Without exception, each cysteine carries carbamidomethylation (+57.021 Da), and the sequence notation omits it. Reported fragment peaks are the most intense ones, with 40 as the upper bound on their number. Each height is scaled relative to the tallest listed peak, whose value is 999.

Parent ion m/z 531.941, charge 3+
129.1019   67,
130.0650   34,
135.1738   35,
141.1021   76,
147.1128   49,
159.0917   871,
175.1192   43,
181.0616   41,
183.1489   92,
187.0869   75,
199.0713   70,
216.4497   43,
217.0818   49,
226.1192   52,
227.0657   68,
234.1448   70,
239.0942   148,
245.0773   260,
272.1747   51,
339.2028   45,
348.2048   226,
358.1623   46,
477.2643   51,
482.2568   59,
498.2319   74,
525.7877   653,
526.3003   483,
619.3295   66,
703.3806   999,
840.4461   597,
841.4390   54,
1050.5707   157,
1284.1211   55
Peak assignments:
y1 +K	147.1128
y2 +S	234.1448
y6	703.3806
y7 +H	840.4461
y8²⁺ +L	477.2643
y9 +P	1050.5707
y9²⁺	525.7877
b2 +ED	245.0773
b3 +L	358.1623
y1-H2O	129.1019
b2-H2O	227.0657
a2	217.0818
internal PQ	226.1192
internal PQL	339.2028
internal PLH	348.2048
imm. W	159.0917
Best candidate: EDLWPLHPQLMSK (firm)
Cleavages seen: 8 of 12; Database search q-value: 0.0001; Measured neutral mass: 1592.801 Da; Stretches of unproven order: E1-D2, P8-M11

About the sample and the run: The study's record names Spodoptera frugiperda and Trichoplusia ni. Experimental condition: strain: High Five; material: cells; extract: tryptic peptides, high pH reversed-phase prefractionated; method: MaxQuant Andromeda peak list, HCD FTMS. Digested with trypsin. Charge deconvolution was applied to those fragments whose charge was readable.